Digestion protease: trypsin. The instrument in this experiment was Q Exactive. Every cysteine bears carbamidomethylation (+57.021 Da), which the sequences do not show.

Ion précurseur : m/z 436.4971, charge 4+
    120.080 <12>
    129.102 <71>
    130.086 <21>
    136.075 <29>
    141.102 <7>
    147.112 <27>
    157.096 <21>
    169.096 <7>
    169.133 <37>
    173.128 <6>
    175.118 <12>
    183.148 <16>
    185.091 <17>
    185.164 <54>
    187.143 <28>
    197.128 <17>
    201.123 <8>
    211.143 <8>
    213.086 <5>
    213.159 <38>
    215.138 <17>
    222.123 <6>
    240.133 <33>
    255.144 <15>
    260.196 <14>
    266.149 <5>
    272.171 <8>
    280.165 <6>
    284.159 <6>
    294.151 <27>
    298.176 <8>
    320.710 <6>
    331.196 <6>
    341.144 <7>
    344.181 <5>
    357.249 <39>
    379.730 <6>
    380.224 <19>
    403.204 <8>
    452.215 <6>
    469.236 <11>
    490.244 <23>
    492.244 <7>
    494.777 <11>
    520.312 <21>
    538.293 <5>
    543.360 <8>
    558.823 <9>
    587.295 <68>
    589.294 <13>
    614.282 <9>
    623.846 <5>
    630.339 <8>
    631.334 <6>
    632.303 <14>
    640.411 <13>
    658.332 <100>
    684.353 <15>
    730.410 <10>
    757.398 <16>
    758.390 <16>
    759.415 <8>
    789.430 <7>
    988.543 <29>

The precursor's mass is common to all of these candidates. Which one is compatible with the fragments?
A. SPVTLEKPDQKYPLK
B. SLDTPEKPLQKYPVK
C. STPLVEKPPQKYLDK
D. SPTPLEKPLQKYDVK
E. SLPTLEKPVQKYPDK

Answer: A

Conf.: 0.99
Identified fragments: 129.102 -> y1-H2O, 357.249 -> y3, 136.075 -> imm Y, 988.543 -> y8, 147.112 -> y1, 157.096 -> a2, 130.086 -> y1-NH3, 520.312 -> y4, 380.224 -> y6-NH3++, 185.091 -> b2, 260.196 -> y2, 632.303 -> internal-PDQKY, 494.777 -> y8++, 469.236 -> internal-KPDQ, 730.410 -> y12++, 558.823 -> y9++, 298.176 -> internal-PVT, 341.144 -> internal-PDQ, 284.159 -> b3, 280.165 -> internal-PVT-H2O, 344.181 -> internal-TLE, 266.149 -> b3-H2O